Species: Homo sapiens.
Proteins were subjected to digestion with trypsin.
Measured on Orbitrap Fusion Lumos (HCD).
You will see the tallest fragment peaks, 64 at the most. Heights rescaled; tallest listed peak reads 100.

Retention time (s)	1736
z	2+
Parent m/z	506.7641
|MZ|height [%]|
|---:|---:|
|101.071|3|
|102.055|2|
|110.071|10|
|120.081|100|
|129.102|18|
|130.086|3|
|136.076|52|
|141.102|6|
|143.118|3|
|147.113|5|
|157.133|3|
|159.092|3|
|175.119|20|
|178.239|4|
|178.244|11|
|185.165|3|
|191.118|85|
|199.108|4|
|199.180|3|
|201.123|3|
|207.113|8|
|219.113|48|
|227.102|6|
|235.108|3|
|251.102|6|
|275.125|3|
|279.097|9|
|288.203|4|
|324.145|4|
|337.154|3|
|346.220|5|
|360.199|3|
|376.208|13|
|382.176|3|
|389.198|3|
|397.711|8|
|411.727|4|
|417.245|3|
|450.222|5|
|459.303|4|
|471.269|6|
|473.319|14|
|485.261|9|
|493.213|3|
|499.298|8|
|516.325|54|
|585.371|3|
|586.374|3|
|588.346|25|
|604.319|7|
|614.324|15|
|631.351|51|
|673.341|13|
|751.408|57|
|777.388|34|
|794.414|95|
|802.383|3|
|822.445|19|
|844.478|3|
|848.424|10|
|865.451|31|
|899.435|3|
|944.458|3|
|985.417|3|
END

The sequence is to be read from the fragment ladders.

Charge 2+ and m/z 506.7641 put the neutral mass of the precursor at 1011.514 Da.

Beginning at water plus a proton (19.018), read the y ions from the C-terminus:
y1 175.119: +156.101 = R
y2 346.220: +171.101 = K(+43.01)
y3 459.303: +113.083 = L/I
y4 516.325: +57.022 = G
y5 631.351: +115.026 = D
y6 794.414: +163.063 = Y
y7 865.451: +71.037 = A
What remains between the final y ion and the whole peptide (MH+)? 147.07 = F

b-ion series, N-terminus onward, starting at 1.007 (a proton):
b2 219.113: +218.106 = possibly A + F (order not shown)
b3 382.176: +163.063 = Y

Matched peptide: FAYDGLK[Carbamyl]R. Calculated mass: 1011.514 Da. These steps cannot tell L from I.

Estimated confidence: probable, 90%
Peak labels: 175.119 y(1), 346.220 y(2), 459.303 y(3), 516.325 y(4), 631.351 y(5), 794.414 y(6), 397.711 y(6)^2, 865.451 y(7), 219.113 b(2), 382.176 b(3), 499.298 y(4)-17, 614.324 y(5)-17, 777.388 y(6)-17, 389.198 y(6)-17^2, 848.424 y(7)-17, 191.118 a(2), 207.113 int. AY-28, 235.108 int. AY, 251.102 int. YD-28, 279.097 int. YD, 120.081 imm(F), 136.076 imm(Y)